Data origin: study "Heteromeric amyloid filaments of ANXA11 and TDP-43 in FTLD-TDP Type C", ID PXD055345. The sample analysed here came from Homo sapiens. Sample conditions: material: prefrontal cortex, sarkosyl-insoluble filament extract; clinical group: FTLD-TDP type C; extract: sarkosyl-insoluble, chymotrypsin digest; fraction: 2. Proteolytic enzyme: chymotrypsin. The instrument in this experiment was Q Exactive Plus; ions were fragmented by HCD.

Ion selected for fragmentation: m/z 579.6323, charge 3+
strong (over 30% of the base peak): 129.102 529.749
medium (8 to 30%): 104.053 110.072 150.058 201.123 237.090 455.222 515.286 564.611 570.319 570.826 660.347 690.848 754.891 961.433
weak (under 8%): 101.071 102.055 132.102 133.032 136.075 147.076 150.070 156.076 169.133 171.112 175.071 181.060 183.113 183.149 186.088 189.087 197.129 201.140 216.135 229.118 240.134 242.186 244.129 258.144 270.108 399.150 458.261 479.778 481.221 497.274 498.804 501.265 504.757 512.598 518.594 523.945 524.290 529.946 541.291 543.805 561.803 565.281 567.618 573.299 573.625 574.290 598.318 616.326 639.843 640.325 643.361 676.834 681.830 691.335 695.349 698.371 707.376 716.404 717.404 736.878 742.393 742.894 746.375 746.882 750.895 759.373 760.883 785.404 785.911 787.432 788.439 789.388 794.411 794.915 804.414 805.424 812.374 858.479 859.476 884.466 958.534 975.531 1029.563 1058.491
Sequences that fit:
* DLKTGTVKKEGQQSSM (prob. 0.99)
Modified residues: none
Calculated mass: 1735.8774 Da
Explained intensity: 33%
Bonds covered: 10 of 15
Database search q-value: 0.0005
Precursor neutral mass: 1735.875 Da
Specificity: one end was not made by the enzyme
Stretches of unproven order: V7-Q12
Annotated peaks: y1 at 150.06, y2 at 237.09, y12++ at 640.33, y13++ at 690.85, y14++ at 754.89, y15+++ at 541.29, b2 at 229.12, b4 at 458.26, b5 at 515.29, b5++ at 258.14, b6 at 616.33, b12++ at 643.36, b13++ at 707.38, b14++ at 750.90, b15++ at 794.41, y13-H2O++ at 681.83, y14-NH3++ at 746.38, b5-H2O at 497.27, b6-H2O at 598.32, b7-NH3 at 698.37, b11-H2O++ at 570.32, b11-NH3++ at 570.83, b14-NH3++ at 742.39, b15-H2O++ at 785.40, b15-NH3++ at 785.91, a2 at 201.12, p-H2O+++ at 573.63, imm. Q at 101.07, imm. E at 102.06, imm. M at 104.05, b14-NH3++ isotope at 742.89, y14-NH3++ isotope at 746.88, b15++ isotope at 794.92